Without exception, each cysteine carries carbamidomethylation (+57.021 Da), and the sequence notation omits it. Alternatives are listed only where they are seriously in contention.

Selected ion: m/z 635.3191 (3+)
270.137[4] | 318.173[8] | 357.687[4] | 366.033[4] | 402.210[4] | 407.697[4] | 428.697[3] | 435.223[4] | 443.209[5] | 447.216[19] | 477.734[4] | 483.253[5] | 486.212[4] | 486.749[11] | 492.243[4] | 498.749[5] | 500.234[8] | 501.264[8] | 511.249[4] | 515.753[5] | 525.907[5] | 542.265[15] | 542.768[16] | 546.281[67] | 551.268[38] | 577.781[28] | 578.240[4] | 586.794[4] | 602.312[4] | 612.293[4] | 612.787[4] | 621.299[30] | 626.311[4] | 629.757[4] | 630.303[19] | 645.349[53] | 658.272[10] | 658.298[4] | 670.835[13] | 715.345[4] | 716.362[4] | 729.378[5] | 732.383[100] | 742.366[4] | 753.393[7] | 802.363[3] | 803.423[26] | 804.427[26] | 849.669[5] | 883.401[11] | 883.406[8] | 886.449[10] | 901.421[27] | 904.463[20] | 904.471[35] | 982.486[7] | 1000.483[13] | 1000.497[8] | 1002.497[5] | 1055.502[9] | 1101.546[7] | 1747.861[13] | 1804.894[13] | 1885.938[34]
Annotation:
* 318.17 = y3+
* 447.22 = y4+
* 546.28 = y5+
* 645.35 = y6+
* 732.38 = y7+
* 803.42 = y8+
* 402.21 = y8++
* 904.47 = y9+
* 1747.86 = y17+
* 1804.89 = y18+
* 500.23 = b5+
* 407.70 = b8++
* 901.42 = b9+
* 1000.50 = b10+
* 1101.55 = b11+
* 551.27 = b11++
* 586.79 = b12++
* 630.30 = b13++
* 729.38 = b15++
* 715.35 = y7-NH3+
* 357.69 = y7-H2O++
* 886.45 = y9-H2O+
* 883.41 = b9-H2O+
* 982.49 = b10-H2O+
* 492.24 = b10-NH3++
* 542.27 = b11-H2O++
* 542.77 = b11-NH3++
* 577.78 = b12-H2O++
* 621.30 = b13-H2O++
* 670.84 = b14-H2O++
* 804.43 = y8+ iso1
Rank 1: VGEDVKDASVTASVVENGK, 99%
Chemical formula: C79H134N22O32
Theoretical neutral mass: 1902.9535 Da
Neutral mass: 1902.935 Da
Residues the ladder does not order: E3-V5, K6-A8, N17-K19

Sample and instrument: Proteins were subjected to digestion with trypsin.